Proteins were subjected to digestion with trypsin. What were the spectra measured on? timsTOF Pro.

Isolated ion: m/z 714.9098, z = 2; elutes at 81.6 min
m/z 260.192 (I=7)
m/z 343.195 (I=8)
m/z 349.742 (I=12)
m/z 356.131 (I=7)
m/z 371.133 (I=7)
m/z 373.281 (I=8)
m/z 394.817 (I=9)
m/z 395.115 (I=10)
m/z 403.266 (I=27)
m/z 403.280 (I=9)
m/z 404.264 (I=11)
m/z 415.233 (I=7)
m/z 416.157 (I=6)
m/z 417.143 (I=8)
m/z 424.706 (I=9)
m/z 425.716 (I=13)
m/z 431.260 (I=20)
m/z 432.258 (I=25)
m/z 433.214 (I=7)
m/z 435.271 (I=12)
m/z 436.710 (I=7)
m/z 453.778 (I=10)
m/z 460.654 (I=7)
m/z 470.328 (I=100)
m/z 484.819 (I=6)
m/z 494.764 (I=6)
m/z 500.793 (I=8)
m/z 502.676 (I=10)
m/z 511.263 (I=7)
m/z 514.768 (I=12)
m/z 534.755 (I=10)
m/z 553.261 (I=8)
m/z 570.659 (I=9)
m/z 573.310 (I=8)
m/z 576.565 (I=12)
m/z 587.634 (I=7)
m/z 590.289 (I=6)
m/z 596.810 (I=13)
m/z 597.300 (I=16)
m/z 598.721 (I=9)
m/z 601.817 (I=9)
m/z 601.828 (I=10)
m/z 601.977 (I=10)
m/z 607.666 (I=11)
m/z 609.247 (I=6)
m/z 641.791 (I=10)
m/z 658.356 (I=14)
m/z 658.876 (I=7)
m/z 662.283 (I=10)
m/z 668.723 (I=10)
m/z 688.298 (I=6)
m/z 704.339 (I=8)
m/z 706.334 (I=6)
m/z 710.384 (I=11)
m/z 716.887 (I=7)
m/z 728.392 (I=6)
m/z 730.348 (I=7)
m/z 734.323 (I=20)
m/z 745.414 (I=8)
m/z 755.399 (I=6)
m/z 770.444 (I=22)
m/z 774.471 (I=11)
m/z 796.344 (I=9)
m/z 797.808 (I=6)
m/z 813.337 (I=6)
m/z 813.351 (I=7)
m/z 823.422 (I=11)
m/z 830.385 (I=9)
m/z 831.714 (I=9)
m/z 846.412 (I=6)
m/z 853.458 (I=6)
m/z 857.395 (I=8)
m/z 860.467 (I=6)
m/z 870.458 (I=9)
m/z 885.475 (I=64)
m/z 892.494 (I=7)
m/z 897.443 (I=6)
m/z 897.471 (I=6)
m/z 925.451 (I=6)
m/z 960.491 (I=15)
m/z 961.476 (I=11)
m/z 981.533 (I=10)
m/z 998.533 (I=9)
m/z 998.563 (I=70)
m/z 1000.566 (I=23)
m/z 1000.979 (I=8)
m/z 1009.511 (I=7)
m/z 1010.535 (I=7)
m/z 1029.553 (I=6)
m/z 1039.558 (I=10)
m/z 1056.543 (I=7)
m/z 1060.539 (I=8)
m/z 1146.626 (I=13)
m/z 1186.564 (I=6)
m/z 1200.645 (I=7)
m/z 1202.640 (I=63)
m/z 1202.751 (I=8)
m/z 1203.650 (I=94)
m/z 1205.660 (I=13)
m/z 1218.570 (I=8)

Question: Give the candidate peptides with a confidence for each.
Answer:
1) IIGFLDNWPLLK [near certain]

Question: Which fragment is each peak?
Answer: y2 260.192; y3 373.281; a4 403.266; b4 431.260; y4 470.328; internal-NWPL 511.263; y9²⁺ 573.310; y10²⁺ 601.828; y11²⁺ 658.356; b7-H2O 755.399; y6 770.444; y7 885.475; y8-NH3 981.533; y8 998.563; b9 1056.543; y10 1202.640

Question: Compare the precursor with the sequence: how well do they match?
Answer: Error in ppm: -8.8 (calculated m/z 714.9161).

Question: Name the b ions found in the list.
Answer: b4 and b9.

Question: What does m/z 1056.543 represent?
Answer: m/z 1056.543 is b9: the first 9 residues (IIGFLDNWP), charge 1+.